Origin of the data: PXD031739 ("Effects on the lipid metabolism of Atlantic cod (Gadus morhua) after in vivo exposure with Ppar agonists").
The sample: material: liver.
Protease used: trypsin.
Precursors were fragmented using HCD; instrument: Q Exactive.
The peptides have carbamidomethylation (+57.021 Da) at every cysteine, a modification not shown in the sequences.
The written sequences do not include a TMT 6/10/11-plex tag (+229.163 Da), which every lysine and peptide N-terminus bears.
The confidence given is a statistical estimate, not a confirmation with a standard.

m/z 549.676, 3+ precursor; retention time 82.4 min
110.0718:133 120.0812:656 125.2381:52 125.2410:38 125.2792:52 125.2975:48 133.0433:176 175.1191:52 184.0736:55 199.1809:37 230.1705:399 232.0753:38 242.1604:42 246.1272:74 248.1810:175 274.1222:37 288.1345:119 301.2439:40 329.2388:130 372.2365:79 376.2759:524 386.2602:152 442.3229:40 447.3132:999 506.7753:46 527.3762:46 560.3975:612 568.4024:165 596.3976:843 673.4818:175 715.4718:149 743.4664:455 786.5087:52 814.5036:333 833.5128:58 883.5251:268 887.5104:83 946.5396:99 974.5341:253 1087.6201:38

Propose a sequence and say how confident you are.
VGPLFACLIAK, very strong

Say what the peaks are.
y1 = 376.2759; y2 = 447.3132; y3 = 560.3975; y4 = 673.4818; y5 = 833.5128; b1 = 329.2388; b2 = 386.2602; b4 = 596.3976; b5 = 743.4664; b6 = 814.5036; b7 = 974.5341; b8 = 1087.6201; a1 = 301.2439; a4 = 568.4024; a5 = 715.4718; a6 = 786.5087; a7 = 946.5396; internal-AC = 232.0753; internal-CL-CO = 246.1272; internal-CL = 274.1222; imm. F = 120.0812; imm. C(cam) = 133.0433; whole tag = 230.1705

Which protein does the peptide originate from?
Myeloid-specific peroxidase (LOC115542730, A0A8C5F5J6), residues 651 to 661.

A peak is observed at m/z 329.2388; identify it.
m/z 329.2388 is labelled b1, which refers to the first residue (V), charge 1+.

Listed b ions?
b1, b2, b4, b5, b6, b7 and b8.